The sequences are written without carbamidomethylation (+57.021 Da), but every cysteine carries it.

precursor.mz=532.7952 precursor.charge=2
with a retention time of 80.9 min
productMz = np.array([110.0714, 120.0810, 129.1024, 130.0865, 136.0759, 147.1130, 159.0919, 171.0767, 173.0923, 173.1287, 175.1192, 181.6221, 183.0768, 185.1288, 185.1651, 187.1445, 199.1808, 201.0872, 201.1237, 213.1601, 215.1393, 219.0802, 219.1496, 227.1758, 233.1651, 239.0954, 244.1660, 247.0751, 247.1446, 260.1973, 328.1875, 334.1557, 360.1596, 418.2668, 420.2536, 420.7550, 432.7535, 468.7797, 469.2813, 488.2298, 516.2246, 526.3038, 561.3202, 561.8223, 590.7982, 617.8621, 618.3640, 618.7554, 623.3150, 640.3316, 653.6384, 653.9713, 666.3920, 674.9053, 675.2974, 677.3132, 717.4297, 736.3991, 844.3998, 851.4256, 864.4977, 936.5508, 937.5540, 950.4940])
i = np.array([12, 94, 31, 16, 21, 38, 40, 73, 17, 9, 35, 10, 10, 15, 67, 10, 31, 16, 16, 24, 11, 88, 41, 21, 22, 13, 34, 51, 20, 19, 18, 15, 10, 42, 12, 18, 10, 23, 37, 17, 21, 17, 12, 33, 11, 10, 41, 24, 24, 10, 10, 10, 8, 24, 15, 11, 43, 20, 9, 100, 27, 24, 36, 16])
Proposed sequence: EAFWLGTLK [0.99]
PTMs: none; Monoisotopic mass: 1063.5702 Da; Bonds covered: 5 of 8; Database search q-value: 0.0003; Residues the ladder does not order: E1-A2, W4-L5, G6-T7
Matched peaks: {"120.0810": "imm(F)", "129.1024": "y1-H2O", "130.0865": "y1-NH3", "147.1130": "y1", "159.0919": "imm(W)", "173.0923": "a2", "183.0768": "b2-H2O", "201.0872": "b2", "201.1237": "y4-NH3 2+", "260.1973": "y2", "418.2668": "y4", "432.7535": "y7 2+", "516.2246": "b4-H2O", "717.4297": "y6", "864.4977": "y7"}
Probably co-isolated: IVDISDVFR (2+, m/z 532.29): y1 175.1192, b2 213.1601, b3 328.1875, y5 623.3150, y6 736.3991, y7 851.4256, y8 950.4940

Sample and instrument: Species: Cricetulus griseus. Conditions of this sample: strain: CHO-K1GS (non-antibody producing); material: cell pellet; medium: CD FortiCHO with 4 mM L-glutamine; treatment: cycloheximide before harvest; dose: 100 µg/ml for 5 min; time: 96 h (exponential phase). The digesting enzyme was trypsin. Tandem mass spectra were obtained on Orbitrap Eclipse by means of HCD fragmentation.